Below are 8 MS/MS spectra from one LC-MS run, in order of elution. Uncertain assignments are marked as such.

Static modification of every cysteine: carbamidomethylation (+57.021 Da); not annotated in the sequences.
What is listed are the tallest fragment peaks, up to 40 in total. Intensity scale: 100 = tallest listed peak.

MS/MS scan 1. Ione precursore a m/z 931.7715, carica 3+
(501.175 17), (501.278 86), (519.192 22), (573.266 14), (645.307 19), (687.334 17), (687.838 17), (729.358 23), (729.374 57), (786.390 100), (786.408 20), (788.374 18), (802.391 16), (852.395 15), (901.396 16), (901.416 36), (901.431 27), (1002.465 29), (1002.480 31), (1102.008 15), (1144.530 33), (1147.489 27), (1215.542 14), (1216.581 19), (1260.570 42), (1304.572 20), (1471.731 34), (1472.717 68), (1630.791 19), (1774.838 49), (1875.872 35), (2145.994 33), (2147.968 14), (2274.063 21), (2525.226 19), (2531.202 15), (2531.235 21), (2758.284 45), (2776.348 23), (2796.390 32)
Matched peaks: -
Match: not identified
Seems to contain ions of: NMVTGAAQMDGAILVCAATDGPM(ox)PQTR [z=3] - 501.278 [y4], 645.307 [b7], 802.391 [y7], 1147.489 [b12], 1260.570 [b13], 1472.717 [b15], 1774.838 [b18], 1875.872 [b19]

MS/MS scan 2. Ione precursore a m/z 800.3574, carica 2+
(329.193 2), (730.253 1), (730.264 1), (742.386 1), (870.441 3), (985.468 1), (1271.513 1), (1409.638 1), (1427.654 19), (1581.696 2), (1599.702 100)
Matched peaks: 730.264 [b6], 870.441 [y7], 1599.702 [parent]
Match: SGCKHCPYGYDKK
How sure: 60%

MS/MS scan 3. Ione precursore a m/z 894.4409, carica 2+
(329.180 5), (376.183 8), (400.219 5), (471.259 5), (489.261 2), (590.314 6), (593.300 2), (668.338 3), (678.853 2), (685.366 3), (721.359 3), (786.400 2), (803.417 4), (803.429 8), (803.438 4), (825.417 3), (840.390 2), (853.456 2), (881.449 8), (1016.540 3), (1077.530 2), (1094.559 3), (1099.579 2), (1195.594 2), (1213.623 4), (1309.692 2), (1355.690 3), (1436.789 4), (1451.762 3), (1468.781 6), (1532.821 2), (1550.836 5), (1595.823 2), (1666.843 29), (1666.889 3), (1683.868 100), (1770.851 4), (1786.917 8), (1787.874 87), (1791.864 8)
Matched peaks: 400.219 [b5], 593.300 [y5], 721.359 [y6], 840.390 [b9], 1077.530 [y9], 1195.594 [b12], 1787.874 [parent]
Match: AGTGLSSHELNQPGTYR
How sure: 90%
Explained intensity: 29% | Bonds covered: 5 of 16 | Protein: Isoleucine--tRNA ligase (ileS, A0A3M7TE46)

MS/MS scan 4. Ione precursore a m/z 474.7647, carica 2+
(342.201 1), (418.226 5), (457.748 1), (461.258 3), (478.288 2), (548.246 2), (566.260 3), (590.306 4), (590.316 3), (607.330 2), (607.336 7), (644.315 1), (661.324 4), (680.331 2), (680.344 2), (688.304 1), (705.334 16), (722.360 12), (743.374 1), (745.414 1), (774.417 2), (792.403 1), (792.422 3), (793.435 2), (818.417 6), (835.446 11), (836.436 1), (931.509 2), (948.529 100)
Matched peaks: -
Match: no reliable match

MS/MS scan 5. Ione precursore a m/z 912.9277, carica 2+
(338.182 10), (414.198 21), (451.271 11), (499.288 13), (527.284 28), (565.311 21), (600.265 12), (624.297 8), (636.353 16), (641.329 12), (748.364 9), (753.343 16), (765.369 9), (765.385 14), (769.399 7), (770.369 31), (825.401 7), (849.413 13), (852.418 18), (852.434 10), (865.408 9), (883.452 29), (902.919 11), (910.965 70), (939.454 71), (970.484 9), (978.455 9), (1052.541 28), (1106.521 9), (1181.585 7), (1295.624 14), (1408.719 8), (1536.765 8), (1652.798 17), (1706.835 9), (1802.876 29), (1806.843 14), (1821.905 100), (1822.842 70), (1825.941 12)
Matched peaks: 748.364 [y6], 849.413 [y7], 978.455 [y8], 1106.521 [y9]
Match: YQGQELQETGFYSFK
How sure: 90%
Explained intensity: 5% | Bonds covered: 4 of 14

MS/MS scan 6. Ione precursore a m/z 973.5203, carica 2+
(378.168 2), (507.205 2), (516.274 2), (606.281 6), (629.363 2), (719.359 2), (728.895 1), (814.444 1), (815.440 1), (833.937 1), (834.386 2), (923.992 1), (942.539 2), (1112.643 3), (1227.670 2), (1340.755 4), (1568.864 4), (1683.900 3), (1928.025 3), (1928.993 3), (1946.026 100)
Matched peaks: 606.281 [y5], 719.359 [y6], 833.937 [b14-H2O²⁺], 1227.670 [b10], 1340.755 [b11], 1946.026 [parent]
Match: QISLDEVKKWITDQDK
How sure: 60%

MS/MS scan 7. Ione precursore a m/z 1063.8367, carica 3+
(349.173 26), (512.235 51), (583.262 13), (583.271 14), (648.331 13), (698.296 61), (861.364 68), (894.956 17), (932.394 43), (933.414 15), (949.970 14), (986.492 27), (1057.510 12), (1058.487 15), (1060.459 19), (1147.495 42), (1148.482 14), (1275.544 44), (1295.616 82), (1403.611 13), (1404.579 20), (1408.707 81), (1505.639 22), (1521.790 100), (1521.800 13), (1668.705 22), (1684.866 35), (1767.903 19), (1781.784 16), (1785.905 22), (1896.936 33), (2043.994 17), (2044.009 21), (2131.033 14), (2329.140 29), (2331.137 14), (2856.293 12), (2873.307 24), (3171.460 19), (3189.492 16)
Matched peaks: -
Match: none found
Seems to contain ions of: LTTPYGTFNTQAIIYTQGASQAYDAYDSK [z=3] - 349.173 [y3], 512.235 [y4], 583.271 [y5], 698.296 [y6], 861.364 [y7], 932.394 [y8], 1060.459 [y9], 1147.495 [y10], 1275.544 [y12], 1403.611 [y13], 1408.707 [b13], 1521.790 [b14], 1684.866 [b15], 1785.905 [b16]

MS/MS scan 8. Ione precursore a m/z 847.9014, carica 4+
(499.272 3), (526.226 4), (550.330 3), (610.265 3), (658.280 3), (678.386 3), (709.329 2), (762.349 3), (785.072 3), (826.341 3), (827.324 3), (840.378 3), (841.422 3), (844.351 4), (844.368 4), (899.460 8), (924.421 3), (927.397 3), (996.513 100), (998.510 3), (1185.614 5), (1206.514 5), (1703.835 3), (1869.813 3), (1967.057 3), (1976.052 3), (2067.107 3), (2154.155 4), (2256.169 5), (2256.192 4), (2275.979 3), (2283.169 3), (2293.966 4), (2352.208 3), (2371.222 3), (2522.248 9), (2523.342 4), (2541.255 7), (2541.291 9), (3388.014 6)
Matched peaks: -
Match: no confident match

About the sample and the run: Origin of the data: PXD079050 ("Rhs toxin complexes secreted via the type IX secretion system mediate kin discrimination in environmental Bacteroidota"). This one is from Chryseobacterium nematophagum. The sample: material: culture supernatant (secreted proteins); genotype: wild type; time: overnight culture; extract: TCA precipitation. The peptides come from proteins digested with trypsin. The mass spectrometer was timsTOF HT.